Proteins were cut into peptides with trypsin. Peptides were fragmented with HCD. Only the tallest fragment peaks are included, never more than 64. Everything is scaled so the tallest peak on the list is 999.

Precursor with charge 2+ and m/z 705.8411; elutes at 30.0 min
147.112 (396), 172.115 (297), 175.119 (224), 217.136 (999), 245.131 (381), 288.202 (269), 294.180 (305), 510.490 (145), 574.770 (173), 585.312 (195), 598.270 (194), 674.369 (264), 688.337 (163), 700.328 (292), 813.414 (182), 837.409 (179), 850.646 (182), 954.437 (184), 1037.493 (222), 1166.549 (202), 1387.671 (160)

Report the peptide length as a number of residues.
Length: 11 residues.

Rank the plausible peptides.
MLESHIDQYFK
Confidence in the match: near certain

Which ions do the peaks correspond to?
147.11 y1, 294.18 y2, 700.33 y5, 813.41 y6, 1037.49 y8, 1166.55 y9, 245.13 b2, 598.27 b5, 954.44 b8, 574.77 y9-H2O 2+, 217.14 a2

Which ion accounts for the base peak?
You are looking at a2 at m/z 217.136, which corresponds to the first 2 residues (ML), charge 1+, minus CO.

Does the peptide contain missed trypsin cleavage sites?
None were missed.